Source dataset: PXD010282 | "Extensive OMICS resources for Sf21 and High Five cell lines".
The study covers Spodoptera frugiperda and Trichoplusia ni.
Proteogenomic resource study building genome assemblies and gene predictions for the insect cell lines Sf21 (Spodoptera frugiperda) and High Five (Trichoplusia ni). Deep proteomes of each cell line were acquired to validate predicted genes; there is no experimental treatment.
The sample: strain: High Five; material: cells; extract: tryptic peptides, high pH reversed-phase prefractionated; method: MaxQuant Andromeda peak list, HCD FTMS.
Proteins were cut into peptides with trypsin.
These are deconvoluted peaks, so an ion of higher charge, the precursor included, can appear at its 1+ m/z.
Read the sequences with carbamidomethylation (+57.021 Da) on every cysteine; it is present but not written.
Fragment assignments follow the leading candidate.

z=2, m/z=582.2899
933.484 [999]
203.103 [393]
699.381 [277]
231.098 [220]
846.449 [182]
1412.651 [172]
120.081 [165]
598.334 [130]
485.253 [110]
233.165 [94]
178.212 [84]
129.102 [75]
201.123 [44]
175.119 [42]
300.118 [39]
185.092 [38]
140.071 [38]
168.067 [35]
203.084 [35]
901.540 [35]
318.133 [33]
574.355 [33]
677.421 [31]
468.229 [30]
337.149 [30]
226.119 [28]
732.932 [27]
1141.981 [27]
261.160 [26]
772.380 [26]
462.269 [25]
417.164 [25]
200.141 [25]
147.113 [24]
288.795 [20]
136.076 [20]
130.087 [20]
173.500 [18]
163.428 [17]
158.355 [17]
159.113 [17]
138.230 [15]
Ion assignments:
F immonium: 120.081
Y immonium: 136.076
y1: 175.119
a2: 203.103
b2: 231.098
int. IF-CO: 233.165
int. IF: 261.160
b3-H2O: 300.118
b3: 318.133
y3-NH3: 468.229
y3: 485.253
y4: 598.334
y5: 699.381
y6: 846.449
y7: 933.484
Candidate: TESFTIFYR
Confidence: 99%
Modified residues: none; Calculated monoisotopic mass: 1162.5659 Da; Precursor mass error: -0.5 ppm; Intensity explained: 74%; Bonds covered: 6 of 8; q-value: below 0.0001; Precursor neutral mass: 1162.565 Da